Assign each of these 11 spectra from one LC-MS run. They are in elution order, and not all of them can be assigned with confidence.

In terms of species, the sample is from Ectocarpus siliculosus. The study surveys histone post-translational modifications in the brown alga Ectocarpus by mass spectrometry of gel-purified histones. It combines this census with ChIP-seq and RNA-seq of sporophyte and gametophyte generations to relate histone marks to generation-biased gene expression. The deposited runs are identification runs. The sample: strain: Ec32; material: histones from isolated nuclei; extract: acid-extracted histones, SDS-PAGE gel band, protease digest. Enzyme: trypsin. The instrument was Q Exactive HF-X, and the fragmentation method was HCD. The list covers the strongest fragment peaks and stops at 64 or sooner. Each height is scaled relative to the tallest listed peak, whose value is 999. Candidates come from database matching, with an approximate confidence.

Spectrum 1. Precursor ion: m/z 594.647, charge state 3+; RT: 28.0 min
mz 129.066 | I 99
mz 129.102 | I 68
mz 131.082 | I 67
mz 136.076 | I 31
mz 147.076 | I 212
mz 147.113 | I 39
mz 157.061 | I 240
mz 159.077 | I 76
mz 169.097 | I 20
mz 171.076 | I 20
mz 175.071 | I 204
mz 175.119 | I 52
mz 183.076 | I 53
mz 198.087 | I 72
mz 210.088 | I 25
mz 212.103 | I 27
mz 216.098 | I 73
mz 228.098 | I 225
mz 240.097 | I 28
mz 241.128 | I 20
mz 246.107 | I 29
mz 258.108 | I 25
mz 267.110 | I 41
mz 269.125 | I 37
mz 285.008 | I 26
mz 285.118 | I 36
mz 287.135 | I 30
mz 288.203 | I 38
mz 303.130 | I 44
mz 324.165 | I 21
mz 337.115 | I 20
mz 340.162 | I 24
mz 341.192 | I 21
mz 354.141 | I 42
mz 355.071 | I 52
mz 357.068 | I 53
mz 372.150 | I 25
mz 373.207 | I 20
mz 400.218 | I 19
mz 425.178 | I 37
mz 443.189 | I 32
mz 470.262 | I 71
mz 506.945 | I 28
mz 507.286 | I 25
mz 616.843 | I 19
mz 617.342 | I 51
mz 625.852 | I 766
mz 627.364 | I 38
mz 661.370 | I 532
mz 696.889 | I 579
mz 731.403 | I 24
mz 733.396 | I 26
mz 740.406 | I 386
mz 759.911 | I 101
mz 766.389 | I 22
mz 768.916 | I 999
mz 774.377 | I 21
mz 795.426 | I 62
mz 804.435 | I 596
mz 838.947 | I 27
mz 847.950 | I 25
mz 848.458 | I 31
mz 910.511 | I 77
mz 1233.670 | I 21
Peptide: SSAGSAAPSRPAVSRPAAAA [90%]
Molecular formula: C73H124N26O26 | Protein: Uncharacterized protein (Esi_0048_0111, D7G2R0) | Species: Ectocarpus siliculosus | Termini: one end was not made by the enzyme
Matched peaks:
* 768.916 = y(17)++
* 625.852 = y(13)++
* 804.435 = y(18)++
* 696.889 = y(15)++
* 661.370 = y(14)++
* 740.406 = y(16)++
* 157.061 = b(2)-H2O
* 228.098 = b(3)-H2O
* 147.076 = a(2)
* 175.071 = b(2)
* 759.911 = y(17)-H2O++
* 129.066 = internal-AG
* 910.511 = y(10)
* 159.077 = internal-SA
* 216.098 = internal-SAG
* 198.087 = internal-SAG-H2O
* 131.082 = internal-SA-CO
* 795.426 = y(18)-H2O++
* 617.342 = y(13)-NH3++
* 303.130 = b(4)
* 285.118 = b(4)-H2O
* 443.189 = b(6)-H2O
* 848.458 = y(19)++ 13C
* 287.135 = internal-AGSA
* 246.107 = b(3)
* 838.947 = y(19)-H2O++
* 372.150 = b(5)-H2O
* 847.950 = y(19)++
* 731.403 = y(16)-H2O++
* 341.192 = internal-PSR
* 1233.670 = y(13)-NH3
* 169.097 = internal-AP
* 616.843 = y(13)-H2O++
* 400.218 = y(5)

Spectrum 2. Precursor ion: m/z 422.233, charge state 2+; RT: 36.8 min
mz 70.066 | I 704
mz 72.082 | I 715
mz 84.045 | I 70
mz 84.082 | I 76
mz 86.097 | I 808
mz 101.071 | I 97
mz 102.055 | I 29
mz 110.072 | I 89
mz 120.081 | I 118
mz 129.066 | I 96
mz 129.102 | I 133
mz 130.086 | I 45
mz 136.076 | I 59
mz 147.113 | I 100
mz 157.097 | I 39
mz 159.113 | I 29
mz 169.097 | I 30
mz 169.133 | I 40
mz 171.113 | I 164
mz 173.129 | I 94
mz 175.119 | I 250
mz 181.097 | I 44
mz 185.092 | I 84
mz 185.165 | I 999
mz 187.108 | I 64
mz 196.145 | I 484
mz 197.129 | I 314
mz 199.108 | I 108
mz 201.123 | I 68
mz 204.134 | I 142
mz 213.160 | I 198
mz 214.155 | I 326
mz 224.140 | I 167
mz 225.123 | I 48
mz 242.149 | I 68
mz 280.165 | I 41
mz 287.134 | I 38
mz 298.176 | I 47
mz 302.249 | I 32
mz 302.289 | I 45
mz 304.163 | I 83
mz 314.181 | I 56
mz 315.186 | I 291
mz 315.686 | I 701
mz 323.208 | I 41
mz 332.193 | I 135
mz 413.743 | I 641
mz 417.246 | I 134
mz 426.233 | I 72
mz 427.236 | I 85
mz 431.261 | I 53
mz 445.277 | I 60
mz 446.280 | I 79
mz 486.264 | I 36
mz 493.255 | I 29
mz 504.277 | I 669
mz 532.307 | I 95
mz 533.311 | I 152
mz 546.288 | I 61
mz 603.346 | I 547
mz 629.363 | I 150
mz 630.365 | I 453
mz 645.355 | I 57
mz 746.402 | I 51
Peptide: PTVDVQGK [98%]
Molecular formula: C36H62N10O13 | Protein: Adhesin domain-containing protein (Esi_0024_0144, D8LJ91) | Species: Ectocarpus siliculosus | Termini: one end was not made by the enzyme
Matched peaks:
* 72.082 = imm V
* 70.066 = imm P
* 171.113 = a(2)
* 204.134 = y(2)
* 332.193 = y(3)
* 129.102 = y(1)-H2O
* 199.108 = b(2)
* 147.113 = y(1)
* 101.071 = imm Q
* 84.082 = imm K-NH3
* 84.045 = imm Q-NH3
* 187.108 = y(2)-NH3
* 546.288 = y(5)
* 645.355 = y(6)
* 314.181 = y(3)-H2O
* 431.261 = y(4)
* 746.402 = y(7)
* 298.176 = b(3)
* 130.086 = y(1)-NH3
* 181.097 = b(2)-H2O
* 280.165 = b(3)-H2O

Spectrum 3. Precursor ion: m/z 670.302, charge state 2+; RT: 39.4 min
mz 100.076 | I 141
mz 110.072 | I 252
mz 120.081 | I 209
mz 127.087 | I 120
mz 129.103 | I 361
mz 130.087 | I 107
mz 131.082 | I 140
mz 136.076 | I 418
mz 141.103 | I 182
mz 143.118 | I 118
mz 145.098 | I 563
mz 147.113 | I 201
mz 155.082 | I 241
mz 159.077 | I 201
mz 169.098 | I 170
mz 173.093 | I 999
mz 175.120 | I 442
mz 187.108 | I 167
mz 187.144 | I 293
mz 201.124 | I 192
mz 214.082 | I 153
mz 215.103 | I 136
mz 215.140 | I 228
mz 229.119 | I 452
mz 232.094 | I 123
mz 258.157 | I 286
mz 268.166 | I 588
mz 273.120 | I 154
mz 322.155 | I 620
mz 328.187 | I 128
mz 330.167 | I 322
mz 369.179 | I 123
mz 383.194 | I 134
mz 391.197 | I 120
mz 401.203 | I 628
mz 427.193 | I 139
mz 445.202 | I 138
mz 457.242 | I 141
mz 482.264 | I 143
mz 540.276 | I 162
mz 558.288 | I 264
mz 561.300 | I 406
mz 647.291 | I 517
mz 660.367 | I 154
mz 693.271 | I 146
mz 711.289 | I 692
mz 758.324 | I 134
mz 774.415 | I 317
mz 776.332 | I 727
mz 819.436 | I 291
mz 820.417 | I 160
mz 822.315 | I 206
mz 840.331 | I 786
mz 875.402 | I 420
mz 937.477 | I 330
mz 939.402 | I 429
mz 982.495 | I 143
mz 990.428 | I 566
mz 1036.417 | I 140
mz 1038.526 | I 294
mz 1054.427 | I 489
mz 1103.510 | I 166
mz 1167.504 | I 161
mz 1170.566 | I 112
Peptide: ATLDVEGNW[+31.9898]M[+15.9949]R [85%]
Molecular formula: C55H86N16O21S | Protein: Voltage dependent anion channel (VDAC, D8LG27) | Species: Ectocarpus siliculosus
Matched peaks:
* 173.093 = b(2)
* 840.331 = y(6)
* 776.332 = y(6)-CH4SO
* 711.289 = y(5)
* 401.203 = b(4)
* 322.155 = y(2)
* 268.166 = b(3)-H2O
* 990.428 = y(8)-CH4SO
* 145.098 = a(2)
* 647.291 = y(5)-CH4SO
* 1054.427 = y(8)
* 175.120 = y(1)
* 939.402 = y(7)
* 875.402 = y(7)-CH4SO
* 330.167 = internal-TLD
* 258.157 = y(2)-CH4SO
* 155.082 = b(2)-H2O
* 822.315 = y(6)-H2O
* 1103.510 = y(9)-CH4SO
* 1167.504 = y(9)
* 482.264 = b(5)-H2O
* 1036.417 = y(8)-H2O
* 383.194 = b(4)-H2O
* 328.187 = internal-LDV

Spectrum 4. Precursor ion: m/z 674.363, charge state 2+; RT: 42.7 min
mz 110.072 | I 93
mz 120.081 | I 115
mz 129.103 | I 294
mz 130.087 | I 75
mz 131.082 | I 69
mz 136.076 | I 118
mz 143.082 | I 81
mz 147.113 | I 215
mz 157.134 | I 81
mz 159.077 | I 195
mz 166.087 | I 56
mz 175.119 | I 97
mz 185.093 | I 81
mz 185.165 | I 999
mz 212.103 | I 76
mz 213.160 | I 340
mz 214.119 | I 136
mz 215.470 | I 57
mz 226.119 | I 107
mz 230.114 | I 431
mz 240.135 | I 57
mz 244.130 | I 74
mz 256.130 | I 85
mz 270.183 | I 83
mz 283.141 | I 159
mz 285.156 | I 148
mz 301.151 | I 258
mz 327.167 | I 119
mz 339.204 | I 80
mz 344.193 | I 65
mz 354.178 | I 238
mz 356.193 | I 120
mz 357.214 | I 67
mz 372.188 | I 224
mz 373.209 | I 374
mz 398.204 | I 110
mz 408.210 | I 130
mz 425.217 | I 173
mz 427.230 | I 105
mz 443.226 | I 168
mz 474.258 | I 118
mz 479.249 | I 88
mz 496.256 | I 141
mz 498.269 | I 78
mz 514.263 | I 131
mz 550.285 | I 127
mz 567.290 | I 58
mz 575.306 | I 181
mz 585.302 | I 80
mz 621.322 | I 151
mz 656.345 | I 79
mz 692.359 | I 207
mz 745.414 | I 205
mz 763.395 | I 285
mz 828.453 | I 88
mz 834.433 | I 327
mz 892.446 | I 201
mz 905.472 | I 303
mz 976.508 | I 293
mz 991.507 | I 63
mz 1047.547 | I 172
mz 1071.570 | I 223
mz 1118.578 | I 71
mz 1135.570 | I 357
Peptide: LVGSVM[+15.9949]AVTTPEK [99%]
Molecular formula: C58H102N14O20S | Protein: Voltage dependent anion channel (VDAC, D8LG27) | Species: Ectocarpus siliculosus | Termini: one end was not made by the enzyme
Matched peaks:
* 185.165 = a(2)
* 373.209 = y(3)
* 1135.570 = y(11)
* 213.160 = b(2)
* 129.103 = y(1)-H2O
* 1071.570 = y(11)-CH4SO
* 147.113 = y(1)
* 745.414 = y(7)
* 892.446 = y(8)
* 575.306 = y(5)
* 496.256 = y(9)++
* 474.258 = y(4)
* 226.119 = internal-VGS-H2O
* 828.453 = y(8)-CH4SO
* 270.183 = b(3)
* 585.302 = b(6)-H2O
* 339.204 = b(4)-H2O
* 656.345 = b(7)-H2O
* 130.087 = y(1)-NH3
* 244.130 = internal-VGS
* 357.214 = b(4)
* 991.507 = y(9)

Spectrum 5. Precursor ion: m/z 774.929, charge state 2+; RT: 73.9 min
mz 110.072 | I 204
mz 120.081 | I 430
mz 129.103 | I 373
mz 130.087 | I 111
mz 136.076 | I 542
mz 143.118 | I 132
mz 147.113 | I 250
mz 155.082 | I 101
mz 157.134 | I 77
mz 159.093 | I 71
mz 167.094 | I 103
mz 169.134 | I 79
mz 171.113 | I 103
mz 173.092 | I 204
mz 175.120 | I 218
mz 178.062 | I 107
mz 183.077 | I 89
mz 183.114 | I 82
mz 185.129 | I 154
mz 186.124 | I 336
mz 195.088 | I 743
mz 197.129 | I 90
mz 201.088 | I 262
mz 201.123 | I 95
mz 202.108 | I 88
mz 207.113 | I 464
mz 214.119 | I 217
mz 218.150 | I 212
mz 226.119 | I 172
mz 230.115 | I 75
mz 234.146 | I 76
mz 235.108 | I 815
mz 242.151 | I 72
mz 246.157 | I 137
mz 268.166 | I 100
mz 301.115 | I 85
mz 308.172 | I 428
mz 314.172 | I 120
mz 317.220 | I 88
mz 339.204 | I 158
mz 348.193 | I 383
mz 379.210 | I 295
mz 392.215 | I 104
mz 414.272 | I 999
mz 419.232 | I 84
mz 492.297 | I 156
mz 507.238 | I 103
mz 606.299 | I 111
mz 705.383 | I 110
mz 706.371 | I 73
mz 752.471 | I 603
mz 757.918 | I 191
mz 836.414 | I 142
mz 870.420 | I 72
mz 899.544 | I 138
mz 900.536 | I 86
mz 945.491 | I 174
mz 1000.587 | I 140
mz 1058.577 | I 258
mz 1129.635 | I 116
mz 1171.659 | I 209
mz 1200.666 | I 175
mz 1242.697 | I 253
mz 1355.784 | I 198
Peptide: AYLAETFPQIPVAK selected as M+1 [99%]
Molecular formula: C74H114N16O20 | Protein: Monooxygenase, FAD-binding (Esi_0037_0080, D8LLN1) | Species: Ectocarpus siliculosus
Matched peaks:
* 414.272 = y(4)
* 235.108 = b(2)
* 752.471 = y(7)
* 136.076 = imm Y
* 207.113 = a(2)
* 120.081 = imm F
* 348.193 = b(3)
* 129.103 = y(1)-H2O
* 201.088 = internal-AE
* 147.113 = y(1)
* 218.150 = y(2)
* 173.092 = internal-AE-CO
* 1200.666 = y(11)
* 226.119 = internal-PQ
* 339.204 = internal-PQI
* 185.129 = internal-LA
* 1000.587 = y(9)
* 899.544 = y(8)
* 143.118 = internal-VA-CO
* 314.172 = internal-LAE
* 1129.635 = y(10)
* 130.087 = y(1)-NH3
* 171.113 = internal-VA
* 268.166 = internal-PVA
* 201.123 = y(2)-NH3
* 197.129 = internal-PV
* 183.077 = internal-AE-H2O
* 317.220 = y(3)
* 419.232 = b(4)
* 169.134 = internal-PV-CO
* 157.134 = internal-LA-CO
* 242.151 = internal-QI

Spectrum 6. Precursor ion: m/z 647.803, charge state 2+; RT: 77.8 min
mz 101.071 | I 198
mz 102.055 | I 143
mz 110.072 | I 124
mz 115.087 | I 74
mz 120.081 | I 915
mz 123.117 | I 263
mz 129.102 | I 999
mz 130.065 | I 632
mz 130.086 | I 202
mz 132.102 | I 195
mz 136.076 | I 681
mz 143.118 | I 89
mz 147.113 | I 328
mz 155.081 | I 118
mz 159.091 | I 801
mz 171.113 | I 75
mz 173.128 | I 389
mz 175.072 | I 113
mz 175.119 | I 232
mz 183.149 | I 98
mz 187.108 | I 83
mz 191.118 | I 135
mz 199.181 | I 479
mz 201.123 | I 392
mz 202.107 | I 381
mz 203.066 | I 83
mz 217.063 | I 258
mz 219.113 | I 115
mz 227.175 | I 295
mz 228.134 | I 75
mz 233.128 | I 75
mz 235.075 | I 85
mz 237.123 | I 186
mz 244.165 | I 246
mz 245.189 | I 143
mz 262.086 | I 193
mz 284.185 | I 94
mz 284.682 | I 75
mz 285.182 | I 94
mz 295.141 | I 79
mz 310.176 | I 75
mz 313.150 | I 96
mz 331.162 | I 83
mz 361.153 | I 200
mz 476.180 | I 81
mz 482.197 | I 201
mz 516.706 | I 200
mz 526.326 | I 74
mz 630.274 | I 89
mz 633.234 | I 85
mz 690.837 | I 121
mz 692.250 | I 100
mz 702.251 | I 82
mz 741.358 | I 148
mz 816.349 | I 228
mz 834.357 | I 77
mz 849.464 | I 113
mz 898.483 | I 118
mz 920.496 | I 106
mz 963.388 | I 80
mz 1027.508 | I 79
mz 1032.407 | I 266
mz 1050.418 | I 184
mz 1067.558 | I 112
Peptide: DSKPDSWM[+15.9949]SLL [99%]
Molecular formula: C56H87N13O20S | Protein: Metacaspase (Esi_0024_0077, D8LJ59) | Species: Ectocarpus siliculosus | Termini: one end was not made by the enzyme
Matched peaks:
* 159.091 = imm W
* 227.175 = y(2)-H2O
* 1032.407 = b(9)-H2O
* 816.349 = b(7)
* 482.197 = b(8)++
* 516.706 = b(9)-H2O++
* 132.102 = y(1)
* 1050.418 = b(9)
* 245.189 = y(2)
* 175.072 = a(2)
* 313.150 = b(3)-H2O
* 630.274 = b(6)
* 633.234 = internal-PDSWM[+15.9949]
* 331.162 = b(3)
* 203.066 = b(2)
* 963.388 = b(8)

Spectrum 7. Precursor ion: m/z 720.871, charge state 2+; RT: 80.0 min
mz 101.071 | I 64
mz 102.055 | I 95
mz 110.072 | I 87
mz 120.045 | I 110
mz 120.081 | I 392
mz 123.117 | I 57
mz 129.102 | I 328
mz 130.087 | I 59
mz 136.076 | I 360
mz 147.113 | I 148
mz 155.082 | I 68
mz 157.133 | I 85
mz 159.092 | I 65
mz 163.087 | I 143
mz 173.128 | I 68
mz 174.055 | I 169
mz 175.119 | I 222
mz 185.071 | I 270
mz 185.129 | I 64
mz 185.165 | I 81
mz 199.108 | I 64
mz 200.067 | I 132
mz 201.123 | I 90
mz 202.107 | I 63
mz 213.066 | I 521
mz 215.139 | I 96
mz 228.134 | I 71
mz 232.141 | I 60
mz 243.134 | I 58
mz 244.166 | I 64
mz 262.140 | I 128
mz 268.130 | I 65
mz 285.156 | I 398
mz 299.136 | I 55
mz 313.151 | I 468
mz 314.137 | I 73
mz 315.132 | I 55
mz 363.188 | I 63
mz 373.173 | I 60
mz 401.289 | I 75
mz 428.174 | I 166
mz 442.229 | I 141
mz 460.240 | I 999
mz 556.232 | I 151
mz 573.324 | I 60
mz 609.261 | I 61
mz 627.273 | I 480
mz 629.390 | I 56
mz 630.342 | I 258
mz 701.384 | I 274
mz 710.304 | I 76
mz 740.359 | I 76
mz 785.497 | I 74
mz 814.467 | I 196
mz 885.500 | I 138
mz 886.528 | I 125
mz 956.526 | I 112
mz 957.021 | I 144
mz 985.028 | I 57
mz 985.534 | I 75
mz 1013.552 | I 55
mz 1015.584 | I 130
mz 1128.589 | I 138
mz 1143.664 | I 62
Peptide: [+27.9949]-GNIDQALAGLPTDK [90%]
Molecular formula: C61H101N17O23 | Protein: NAD(P)-binding domain-containing protein (Esi_0120_0054, D7FIH3) | Species: Ectocarpus siliculosus
Matched peaks:
* 460.240 = y(4)
* 627.273 = b(6)
* 313.151 = b(3)
* 285.156 = a(3)
* 129.102 = y(1)-H2O
* 701.384 = y(7)
* 630.342 = y(6)
* 814.467 = y(8)
* 428.174 = b(4)
* 556.232 = b(5)
* 147.113 = y(1)
* 442.229 = y(4)-H2O
* 885.500 = y(9)
* 1128.589 = y(11)
* 200.067 = b(2)
* 262.140 = y(2)
* 157.133 = internal-AL-CO
* 740.359 = b(7)
* 314.137 = internal-PTD
* 228.134 = internal-NI
* 185.129 = internal-AL
* 101.071 = imm Q
* 199.108 = internal-PT
* 363.188 = y(3)
* 609.261 = b(6)-H2O
* 573.324 = y(5)
* 130.087 = y(1)-NH3
* 315.132 = internal-DQA

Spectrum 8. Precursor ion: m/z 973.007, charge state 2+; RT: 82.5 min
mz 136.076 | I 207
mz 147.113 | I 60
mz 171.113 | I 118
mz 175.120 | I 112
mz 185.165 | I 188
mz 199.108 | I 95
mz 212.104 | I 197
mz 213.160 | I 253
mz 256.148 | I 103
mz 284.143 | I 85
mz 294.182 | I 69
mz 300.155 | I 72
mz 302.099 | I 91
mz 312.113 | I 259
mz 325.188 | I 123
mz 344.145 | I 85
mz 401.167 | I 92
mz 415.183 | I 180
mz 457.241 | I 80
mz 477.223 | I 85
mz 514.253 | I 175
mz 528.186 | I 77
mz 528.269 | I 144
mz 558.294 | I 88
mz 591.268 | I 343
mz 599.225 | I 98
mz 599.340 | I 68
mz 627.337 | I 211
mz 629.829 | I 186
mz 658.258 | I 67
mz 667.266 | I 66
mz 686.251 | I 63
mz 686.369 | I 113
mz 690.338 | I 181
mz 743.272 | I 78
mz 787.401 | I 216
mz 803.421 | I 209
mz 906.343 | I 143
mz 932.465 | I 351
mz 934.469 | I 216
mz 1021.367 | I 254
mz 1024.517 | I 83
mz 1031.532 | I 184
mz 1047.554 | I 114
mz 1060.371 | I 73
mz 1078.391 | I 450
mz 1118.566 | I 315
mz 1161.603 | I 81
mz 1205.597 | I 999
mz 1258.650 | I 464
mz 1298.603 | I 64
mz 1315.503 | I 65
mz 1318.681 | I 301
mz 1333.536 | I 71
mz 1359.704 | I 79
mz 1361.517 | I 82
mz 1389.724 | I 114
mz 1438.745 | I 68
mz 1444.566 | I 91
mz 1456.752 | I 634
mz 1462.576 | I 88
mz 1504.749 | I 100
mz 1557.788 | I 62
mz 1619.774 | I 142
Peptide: VLLDDAISSVELVNC[+71.0371]QR [75%]
Matched peaks:
* 1205.597 = y(10)
* 932.465 = y(7)
* 591.268 = y(4)
* 1118.566 = y(9)
* 1318.681 = y(11)
* 213.160 = b(2)
* 627.337 = b(6)
* 803.421 = y(6)
* 185.165 = a(2)
* 1031.532 = y(8)
* 690.338 = y(5)
* 415.183 = internal-LDDA
* 1619.774 = y(14)
* 1389.724 = y(12)
* 175.120 = y(1)
* 1504.749 = y(13)
* 302.099 = internal-DDA
* 477.223 = y(3)
* 344.145 = internal-LDD
* 300.155 = internal-DAI
* 599.340 = a(6)

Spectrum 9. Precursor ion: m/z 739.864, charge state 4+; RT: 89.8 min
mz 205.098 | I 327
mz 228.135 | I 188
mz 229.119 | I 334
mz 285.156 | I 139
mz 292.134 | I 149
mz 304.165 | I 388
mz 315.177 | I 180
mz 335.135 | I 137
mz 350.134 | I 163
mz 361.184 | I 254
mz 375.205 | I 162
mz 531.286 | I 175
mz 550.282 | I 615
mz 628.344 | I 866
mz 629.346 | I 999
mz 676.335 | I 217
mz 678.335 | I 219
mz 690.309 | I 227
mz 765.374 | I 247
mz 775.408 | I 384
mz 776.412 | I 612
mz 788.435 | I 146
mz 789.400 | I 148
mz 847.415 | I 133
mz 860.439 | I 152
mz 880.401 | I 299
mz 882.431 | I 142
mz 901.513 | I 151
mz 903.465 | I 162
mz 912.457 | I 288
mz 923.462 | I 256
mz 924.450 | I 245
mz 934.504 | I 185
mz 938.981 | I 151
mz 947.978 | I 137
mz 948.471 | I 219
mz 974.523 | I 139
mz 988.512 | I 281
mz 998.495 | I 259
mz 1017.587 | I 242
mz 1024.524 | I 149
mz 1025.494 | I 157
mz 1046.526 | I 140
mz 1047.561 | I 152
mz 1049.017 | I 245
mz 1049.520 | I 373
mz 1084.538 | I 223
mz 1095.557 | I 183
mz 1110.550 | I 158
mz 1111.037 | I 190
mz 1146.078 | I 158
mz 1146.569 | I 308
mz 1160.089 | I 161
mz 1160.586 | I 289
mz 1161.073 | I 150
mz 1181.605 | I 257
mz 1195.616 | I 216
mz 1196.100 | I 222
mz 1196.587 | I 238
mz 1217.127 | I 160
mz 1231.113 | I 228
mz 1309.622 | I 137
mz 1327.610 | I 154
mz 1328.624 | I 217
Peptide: FGVAAEDVATTAYEIVRVDRDSGELVC[+71.0371] [35%]
Matched peaks:
* 304.165 = b(3)
* 1049.520 = y(18)++ 13C
* 205.098 = b(2)
* 912.457 = y(15)++
* 998.495 = y(17)++
* 1049.017 = y(18)++
* 690.309 = b(7)
* 1084.538 = y(19)++
* 948.471 = y(16)++ 13C
* 375.205 = b(4)
* 938.981 = y(16)-H2O++
* 292.134 = y(2)
* 789.400 = b(22)+++
* 947.978 = y(16)++

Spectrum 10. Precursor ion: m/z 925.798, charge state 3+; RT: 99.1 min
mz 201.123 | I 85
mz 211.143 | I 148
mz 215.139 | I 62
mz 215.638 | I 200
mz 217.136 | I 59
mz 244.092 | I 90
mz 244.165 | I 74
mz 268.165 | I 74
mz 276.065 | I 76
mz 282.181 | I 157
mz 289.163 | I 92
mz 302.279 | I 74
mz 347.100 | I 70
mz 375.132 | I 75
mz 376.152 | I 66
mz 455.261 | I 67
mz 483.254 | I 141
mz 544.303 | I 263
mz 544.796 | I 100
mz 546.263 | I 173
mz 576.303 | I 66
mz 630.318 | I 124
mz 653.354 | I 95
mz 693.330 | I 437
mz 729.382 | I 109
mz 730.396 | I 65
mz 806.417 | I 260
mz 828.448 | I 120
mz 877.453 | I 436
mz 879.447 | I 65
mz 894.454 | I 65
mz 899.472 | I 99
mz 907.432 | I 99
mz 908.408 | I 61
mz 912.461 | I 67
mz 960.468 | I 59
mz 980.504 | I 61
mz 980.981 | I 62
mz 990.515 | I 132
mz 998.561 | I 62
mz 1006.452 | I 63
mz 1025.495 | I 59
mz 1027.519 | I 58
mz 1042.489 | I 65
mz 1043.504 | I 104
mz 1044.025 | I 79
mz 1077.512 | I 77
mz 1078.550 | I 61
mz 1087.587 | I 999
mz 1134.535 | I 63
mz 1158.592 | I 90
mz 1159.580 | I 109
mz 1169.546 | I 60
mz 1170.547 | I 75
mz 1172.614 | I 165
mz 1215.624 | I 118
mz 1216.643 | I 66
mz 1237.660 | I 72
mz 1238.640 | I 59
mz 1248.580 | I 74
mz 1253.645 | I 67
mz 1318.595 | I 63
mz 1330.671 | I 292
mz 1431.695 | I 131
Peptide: GLPAGSGIFVVC[+57.0215]DATN[+0.9840]GAPLAIFQENR [90%]
Molecular formula: C122H191N33O39S | Protein: Ornithine cyclodeaminase (OCD, D8LRH6) | Species: Ectocarpus siliculosus
Matched peaks:
* 1087.587 = y(9)
* 693.330 = y(5)
* 877.453 = y(7)
* 1330.671 = y(12)
* 544.303 = y(9)++
* 806.417 = y(6)
* 546.263 = y(4)
* 282.181 = internal-LPA
* 211.143 = internal-LP
* 483.254 = b(6)
* 1431.695 = y(13)
* 1215.624 = y(11)
* 653.354 = b(8)
* 289.163 = y(2)
* 244.092 = internal-EN
* 1158.592 = b(12)
* 276.065 = internal-C[+57.0215]D
* 375.132 = internal-VC[+57.0215]D
* 268.165 = b(3)
* 347.100 = internal-C[+57.0215]DA
* 455.261 = a(6)
* 998.561 = b(11)

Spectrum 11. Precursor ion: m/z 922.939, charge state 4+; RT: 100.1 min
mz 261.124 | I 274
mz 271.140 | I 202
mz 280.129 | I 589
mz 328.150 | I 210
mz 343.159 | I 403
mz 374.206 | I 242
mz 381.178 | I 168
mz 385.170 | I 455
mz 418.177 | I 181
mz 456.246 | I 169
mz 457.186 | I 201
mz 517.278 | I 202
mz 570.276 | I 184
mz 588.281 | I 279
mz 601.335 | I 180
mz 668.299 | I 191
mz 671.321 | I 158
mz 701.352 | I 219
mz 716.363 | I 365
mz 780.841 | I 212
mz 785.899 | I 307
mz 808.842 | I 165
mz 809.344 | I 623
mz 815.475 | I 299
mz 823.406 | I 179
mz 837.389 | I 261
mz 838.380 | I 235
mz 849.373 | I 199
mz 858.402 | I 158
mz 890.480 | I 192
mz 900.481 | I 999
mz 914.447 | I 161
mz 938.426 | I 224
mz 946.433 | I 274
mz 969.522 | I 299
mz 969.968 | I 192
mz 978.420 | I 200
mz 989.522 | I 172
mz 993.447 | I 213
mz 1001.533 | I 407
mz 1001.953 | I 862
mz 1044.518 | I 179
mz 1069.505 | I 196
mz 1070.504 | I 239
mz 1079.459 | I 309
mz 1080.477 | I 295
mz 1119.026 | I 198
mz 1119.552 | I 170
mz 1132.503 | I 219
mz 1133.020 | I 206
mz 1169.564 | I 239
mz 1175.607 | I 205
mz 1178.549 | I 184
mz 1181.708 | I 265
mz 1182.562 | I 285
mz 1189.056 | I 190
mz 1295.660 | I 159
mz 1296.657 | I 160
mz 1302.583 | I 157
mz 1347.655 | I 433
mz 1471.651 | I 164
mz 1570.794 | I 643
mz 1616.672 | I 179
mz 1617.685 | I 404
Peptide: AAQM[+15.9949]GILAM[+31.9898]MVHEELSNQPYIINDLVGASYTFN [20%]; AAQM[+15.9949]GILAMM[+31.9898]VHEELSNQPYIINDLVGASYTFN [20%]
These differ only in where the modification sits.
Matched peaks under the best match:
* 1001.953 = b(18)++
* 280.129 = y(2)
* 343.159 = internal-IND
* 716.363 = internal-PYIIND
* 1182.562 = y(11)-H2O
* 588.281 = b(6)
* 837.389 = b(15)++
* 374.206 = internal-PYI
* 1070.504 = y(10)-NH3 13C
* 701.352 = b(7)
* 993.447 = b(18)-NH3++
* 780.841 = b(14)++
* 271.140 = b(3)
* 457.186 = b(5)-H2O
* 1069.505 = y(10)-NH3
* 570.276 = b(6)-H2O
* 418.177 = b(4)
* 601.335 = internal-PYIIN
* 456.246 = internal-IIND
* 381.178 = y(3)
* 858.402 = y(8)
* 1302.583 = b(12)